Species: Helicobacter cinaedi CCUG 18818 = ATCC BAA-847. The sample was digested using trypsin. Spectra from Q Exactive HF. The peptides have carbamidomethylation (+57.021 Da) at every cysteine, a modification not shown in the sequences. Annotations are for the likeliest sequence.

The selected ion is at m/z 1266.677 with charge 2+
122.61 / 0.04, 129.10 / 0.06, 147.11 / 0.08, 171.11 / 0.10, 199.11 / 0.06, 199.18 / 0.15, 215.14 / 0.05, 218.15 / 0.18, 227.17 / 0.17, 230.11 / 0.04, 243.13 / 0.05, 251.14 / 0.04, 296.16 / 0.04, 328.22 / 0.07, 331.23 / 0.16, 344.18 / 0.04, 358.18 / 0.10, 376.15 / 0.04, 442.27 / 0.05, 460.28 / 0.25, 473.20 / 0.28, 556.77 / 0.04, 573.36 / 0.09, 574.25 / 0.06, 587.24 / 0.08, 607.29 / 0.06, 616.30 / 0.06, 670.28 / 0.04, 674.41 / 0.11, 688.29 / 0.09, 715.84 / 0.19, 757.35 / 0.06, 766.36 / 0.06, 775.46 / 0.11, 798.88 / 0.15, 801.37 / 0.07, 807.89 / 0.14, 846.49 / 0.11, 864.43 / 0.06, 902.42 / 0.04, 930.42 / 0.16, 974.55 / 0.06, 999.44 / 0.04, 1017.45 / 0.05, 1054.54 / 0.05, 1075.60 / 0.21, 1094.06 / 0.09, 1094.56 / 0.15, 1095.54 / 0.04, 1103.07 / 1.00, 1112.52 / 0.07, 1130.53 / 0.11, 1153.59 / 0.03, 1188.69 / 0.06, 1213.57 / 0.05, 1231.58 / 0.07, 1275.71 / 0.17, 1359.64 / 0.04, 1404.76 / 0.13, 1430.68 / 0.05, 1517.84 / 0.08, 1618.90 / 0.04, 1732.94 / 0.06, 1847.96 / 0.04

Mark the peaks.
147.11: y_1 | 218.15: y_2 | 331.23: y_3 | 460.28: y_4 | 573.36: y_5 | 674.41: y_6 | 775.46: y_7 | 846.49: y_8 | 974.55: y_9 | 1075.60: y_10 | 1188.69: y_11 | 1275.71: y_12 | 1404.76: y_13 | 1517.84: y_14 | 1618.90: y_15 | 1732.94: y_16 | 1847.96: y_17 | 1054.54: y_19^2+ | 1103.07: y_20^2+ | 1153.59: y_21^2+ | 227.17: b_2 | 328.22: b_3 | 129.10: y_1-H2O | 442.27: y_4-H2O | 1094.06: y_20-H2O^2+ | 1094.56: y_20-NH3^2+ | 199.18: a_2 | 171.11: internal-TP-CO | 199.11: internal-TP | 215.14: internal-IT | 230.11: internal-TQ | 243.13: internal-LE | 296.16: internal-TPP | 344.18: internal-TLE | 358.18: internal-PPY | 473.20: internal-PPYD | 587.24: internal-PPYDN | 688.29: internal-PPYDNT

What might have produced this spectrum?
1) LITPPYDNTLESITQATTIEIAK (confidence 0.99)